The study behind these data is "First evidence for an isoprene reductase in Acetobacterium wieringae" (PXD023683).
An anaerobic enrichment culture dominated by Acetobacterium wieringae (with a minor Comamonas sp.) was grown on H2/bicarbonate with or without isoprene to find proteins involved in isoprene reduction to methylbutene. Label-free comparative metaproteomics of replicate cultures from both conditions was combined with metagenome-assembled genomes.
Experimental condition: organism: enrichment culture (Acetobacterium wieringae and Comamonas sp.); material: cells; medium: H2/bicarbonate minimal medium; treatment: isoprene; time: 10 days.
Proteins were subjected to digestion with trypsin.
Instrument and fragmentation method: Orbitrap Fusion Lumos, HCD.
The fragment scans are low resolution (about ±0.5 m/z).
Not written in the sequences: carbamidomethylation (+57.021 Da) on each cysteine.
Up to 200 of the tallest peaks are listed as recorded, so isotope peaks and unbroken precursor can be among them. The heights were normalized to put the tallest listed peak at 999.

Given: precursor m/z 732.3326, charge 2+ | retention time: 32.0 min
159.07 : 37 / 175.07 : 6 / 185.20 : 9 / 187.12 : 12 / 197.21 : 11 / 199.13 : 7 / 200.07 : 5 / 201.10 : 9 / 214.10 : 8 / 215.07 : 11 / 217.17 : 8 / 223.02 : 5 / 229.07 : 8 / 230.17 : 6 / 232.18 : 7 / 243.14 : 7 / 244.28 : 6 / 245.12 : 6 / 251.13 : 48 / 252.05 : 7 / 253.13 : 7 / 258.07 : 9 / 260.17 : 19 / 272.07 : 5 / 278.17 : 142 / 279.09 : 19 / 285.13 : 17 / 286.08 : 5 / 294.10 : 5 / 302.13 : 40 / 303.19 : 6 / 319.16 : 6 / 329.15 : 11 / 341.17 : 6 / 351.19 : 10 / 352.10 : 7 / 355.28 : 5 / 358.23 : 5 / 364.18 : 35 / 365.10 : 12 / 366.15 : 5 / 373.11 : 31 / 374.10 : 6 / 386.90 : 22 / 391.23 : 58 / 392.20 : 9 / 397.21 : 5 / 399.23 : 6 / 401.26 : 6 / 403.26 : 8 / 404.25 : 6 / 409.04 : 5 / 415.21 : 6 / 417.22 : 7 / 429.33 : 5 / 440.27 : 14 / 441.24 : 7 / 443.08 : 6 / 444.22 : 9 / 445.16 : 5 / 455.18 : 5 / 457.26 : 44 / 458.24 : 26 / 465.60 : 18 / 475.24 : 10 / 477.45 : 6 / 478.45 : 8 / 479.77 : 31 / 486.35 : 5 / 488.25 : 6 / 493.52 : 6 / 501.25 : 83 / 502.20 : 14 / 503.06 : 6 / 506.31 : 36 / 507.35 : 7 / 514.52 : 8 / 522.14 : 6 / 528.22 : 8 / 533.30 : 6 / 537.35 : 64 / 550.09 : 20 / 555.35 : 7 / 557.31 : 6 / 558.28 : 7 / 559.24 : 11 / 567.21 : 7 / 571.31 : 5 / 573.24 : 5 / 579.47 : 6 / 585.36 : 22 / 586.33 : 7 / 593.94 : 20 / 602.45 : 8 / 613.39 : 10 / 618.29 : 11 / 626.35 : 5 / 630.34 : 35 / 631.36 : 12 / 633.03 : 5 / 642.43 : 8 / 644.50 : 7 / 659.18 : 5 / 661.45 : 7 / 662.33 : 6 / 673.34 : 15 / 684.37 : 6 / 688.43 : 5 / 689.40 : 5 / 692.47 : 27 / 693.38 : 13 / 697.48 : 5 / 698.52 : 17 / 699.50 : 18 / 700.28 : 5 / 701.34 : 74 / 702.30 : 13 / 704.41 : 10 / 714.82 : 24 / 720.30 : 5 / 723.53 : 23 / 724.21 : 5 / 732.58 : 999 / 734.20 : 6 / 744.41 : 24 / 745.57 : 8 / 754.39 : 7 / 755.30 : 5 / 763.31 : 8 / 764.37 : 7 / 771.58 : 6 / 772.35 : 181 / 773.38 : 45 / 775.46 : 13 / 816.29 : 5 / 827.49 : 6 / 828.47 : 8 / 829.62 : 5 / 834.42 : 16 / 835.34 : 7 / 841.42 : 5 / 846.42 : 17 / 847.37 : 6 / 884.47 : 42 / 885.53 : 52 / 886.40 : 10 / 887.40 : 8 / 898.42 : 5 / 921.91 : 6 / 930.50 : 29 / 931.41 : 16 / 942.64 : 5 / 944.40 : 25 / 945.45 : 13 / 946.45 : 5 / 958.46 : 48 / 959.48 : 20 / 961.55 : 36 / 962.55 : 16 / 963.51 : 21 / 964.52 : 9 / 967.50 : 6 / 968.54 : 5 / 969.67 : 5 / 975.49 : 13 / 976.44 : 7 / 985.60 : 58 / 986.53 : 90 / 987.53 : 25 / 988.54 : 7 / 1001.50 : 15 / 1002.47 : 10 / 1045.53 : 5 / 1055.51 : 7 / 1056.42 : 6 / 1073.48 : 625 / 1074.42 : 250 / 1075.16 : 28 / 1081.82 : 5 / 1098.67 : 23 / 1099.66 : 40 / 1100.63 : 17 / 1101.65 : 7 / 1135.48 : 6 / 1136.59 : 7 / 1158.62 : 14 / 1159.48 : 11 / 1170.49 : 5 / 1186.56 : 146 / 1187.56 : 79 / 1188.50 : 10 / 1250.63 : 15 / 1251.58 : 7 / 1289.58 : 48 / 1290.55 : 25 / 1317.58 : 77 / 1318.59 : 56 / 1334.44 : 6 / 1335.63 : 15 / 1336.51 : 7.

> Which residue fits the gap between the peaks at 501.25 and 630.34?
Taking the difference yields 129.09, in agreement with glutamate (E), residue mass 129.04.

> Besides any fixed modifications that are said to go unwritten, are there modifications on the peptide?
None.

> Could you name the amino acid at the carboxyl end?
K = lysine.

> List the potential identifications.
GRDGDEAAWDIMK
Confidence in the match: 0.99

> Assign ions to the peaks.
- 1073.48: b10
- 1074.42: b10 isotope
- 772.35: b8
- 1186.56: b11
- 278.17: y2
- 501.25: b5
- 1187.56: b11 isotope
- 1317.58: b12
- 701.34: b7
- 537.35: b10^2+
- 391.23: y3
- 1318.59: b12 isotope
- 958.46: b9
- 1289.58: a12
- 773.38: b8 isotope
- 159.07: imm W
- 506.31: y4
- 630.34: b6
- 692.47: y5
- 744.41: a8
- 963.51: y8
- 959.48: b9 isotope
- 260.17: y2-H2O
- 834.42: y7
- 1250.63: y11
- 673.34: a7
- 502.20: b5 isotope
- 693.38: y5 isotope
- 702.30: b7 isotope
- 631.36: b6 isotope
- 964.52: y8 isotope
- 392.20: y3 isotope
- 835.34: y7 isotope
- 1251.58: y11 isotope
- 507.35: y4 isotope

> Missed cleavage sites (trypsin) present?
1 found, after R2.